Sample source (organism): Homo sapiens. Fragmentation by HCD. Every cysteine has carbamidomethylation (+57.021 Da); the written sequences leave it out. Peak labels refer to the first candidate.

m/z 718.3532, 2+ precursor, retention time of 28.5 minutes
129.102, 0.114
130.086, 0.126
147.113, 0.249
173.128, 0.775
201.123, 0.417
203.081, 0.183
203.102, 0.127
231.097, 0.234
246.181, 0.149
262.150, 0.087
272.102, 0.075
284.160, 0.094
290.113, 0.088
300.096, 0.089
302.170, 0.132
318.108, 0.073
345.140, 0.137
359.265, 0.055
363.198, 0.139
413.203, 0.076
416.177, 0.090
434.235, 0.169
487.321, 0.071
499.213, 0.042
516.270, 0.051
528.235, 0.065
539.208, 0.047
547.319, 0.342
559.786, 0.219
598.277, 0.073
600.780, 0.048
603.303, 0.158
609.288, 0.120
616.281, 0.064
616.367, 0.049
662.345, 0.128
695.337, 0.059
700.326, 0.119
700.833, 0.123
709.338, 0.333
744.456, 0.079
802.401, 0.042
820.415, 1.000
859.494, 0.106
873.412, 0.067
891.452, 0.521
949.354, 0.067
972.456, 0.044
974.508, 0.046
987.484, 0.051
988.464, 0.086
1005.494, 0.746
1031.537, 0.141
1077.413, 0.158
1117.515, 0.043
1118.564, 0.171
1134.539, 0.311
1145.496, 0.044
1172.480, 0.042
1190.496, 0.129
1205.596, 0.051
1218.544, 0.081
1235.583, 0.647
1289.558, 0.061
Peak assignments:
* 820.415 = y8
* 173.128 = a2
* 1005.494 = y10
* 1235.583 = y12
* 891.452 = y9
* 201.123 = b2
* 547.319 = y5
* 1134.539 = y11
* 231.097 = TE internal
* 434.235 = y4
* 363.198 = y3
* 345.140 = TEN internal
* 302.170 = b3
* 662.345 = y6
* 203.102 = TE-CO internal
* 609.288 = y12-H2O^2+
* 284.160 = b3-H2O
* 416.177 = TENA internal
* 262.150 = y2
* 988.464 = y10-NH3
* 413.203 = b4-H2O
* 598.277 = b6-H2O
* 987.484 = y10-H2O
* 1117.515 = y11-NH3
* 802.401 = y8-H2O
First choice: TVTENATGDLATSR (99%)
Formula: C57H98N18O25
Monoisotopic mass: 1434.6951 Da
Mass error: -2.2 ppm
Matched intensity: 63%
Backbone bonds with an ion: 10 of 13
Residues the ladder does not order: T1-V2, T7-G8, S13-R14